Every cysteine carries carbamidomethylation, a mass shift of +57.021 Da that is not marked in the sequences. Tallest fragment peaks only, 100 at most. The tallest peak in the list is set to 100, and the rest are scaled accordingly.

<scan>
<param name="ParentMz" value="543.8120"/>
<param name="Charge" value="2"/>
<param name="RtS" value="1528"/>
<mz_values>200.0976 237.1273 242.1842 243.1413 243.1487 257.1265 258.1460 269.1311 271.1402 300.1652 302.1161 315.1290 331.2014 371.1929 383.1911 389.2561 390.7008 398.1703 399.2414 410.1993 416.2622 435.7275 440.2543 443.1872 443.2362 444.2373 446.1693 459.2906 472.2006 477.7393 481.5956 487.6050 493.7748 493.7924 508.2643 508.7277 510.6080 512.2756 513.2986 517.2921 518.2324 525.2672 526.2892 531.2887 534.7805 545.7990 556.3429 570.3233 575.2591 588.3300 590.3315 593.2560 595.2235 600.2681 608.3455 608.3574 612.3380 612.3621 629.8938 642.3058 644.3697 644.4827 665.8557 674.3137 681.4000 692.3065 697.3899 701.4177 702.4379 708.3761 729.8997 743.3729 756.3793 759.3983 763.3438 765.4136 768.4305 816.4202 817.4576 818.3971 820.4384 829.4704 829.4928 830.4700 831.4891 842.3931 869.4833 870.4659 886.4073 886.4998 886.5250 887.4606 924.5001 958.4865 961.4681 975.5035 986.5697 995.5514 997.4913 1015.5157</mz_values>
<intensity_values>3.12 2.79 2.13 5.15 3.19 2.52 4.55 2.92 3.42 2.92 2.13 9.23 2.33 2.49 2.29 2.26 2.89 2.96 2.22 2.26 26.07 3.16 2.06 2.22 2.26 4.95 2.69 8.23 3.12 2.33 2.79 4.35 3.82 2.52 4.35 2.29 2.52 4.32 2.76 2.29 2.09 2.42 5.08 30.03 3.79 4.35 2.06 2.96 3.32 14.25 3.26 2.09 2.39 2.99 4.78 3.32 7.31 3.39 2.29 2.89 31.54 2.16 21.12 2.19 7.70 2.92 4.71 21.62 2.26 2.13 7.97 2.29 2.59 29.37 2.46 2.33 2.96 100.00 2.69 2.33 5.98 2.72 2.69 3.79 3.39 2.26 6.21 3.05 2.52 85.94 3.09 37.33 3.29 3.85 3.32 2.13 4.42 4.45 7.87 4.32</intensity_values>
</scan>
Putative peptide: TVGQLEALQK - 0.99
Molecular formula: C47H83N13O16 | Theoretical neutral mass: 1085.6081 Da | Intensity explained: 21% | Bond coverage: 5 of 9 | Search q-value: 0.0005 | From protein: Argininosuccinate lyase (argH, Q9A683) | Position in protein: 125-134 | Organism: Caulobacter vibrioides
Identified fragments:
258.1460,b3
371.1929,int. QLE
459.2906,y4
570.3233,y5-H2O
588.3300,y5
701.4177,y6
829.4704,y7
869.4833,y8-NH3
886.4998,y8
Probable second peptide in the scan: AGAAGDLDGLAR (2+), giving b4 271.1402, y4 416.2622, b6 443.1872, y5 531.2887, y6 644.3697, y7 759.3983, y8 816.4202, y9 887.4606, y10 958.4865, y11 1015.5157

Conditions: Sample organism: Caulobacter vibrioides NA1000. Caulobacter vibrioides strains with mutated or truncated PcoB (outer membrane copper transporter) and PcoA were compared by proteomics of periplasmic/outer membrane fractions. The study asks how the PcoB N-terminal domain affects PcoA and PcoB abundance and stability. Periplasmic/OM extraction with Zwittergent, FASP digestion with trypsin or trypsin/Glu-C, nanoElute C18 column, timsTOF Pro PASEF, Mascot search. Experimental condition: strain: NA1000; medium: PYE. Proteolysis: trypsin. Acquisition was done on timsTOF Pro.